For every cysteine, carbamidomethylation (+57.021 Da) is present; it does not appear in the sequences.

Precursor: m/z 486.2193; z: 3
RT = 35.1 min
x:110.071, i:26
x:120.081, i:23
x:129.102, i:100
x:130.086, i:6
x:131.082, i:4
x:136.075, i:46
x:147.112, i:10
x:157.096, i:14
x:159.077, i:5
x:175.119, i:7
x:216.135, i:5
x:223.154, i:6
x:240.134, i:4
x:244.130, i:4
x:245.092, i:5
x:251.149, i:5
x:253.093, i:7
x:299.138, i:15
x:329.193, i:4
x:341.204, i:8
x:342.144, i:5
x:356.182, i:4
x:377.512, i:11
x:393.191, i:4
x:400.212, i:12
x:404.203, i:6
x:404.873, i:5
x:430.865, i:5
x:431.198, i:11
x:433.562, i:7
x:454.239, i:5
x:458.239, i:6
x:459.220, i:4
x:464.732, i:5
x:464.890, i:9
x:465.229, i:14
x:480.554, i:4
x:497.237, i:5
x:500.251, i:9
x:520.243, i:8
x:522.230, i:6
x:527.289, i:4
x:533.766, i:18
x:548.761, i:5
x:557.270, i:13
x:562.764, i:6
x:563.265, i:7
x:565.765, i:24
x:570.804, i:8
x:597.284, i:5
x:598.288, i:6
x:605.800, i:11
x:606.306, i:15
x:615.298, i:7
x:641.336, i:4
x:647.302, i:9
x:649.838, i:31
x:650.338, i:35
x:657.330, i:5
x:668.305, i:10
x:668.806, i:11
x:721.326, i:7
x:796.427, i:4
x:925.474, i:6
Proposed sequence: YYHDVEKEAM(ox)R, high, 99%
Calculated monoisotopic mass: 1455.6453 Da | Precursor error: -6.3 ppm | Cleavages seen: 6 of 10 | Measured neutral mass: 1455.636 Da
What each peak is:
  136.08 imm Y
  110.07 imm H
  565.77 y9 2+
  533.77 y9-CH4SO 2+
  299.14 a2
  465.23 prec-CH4SO 3+ isotope
  377.51 y9 3+
  464.89 prec-CH4SO 3+
  647.30 y10 2+
  175.12 y1
  615.30 y10-CH4SO 2+
  522.23 y4
  458.24 y4-CH4SO
  497.24 y8 2+
  329.19 y3-CH4SO
  393.19 y3

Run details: Peptides were generated by digestion with trypsin. Mass spectrometer: Orbitrap Exploris 480. Fragmentation method: HCD.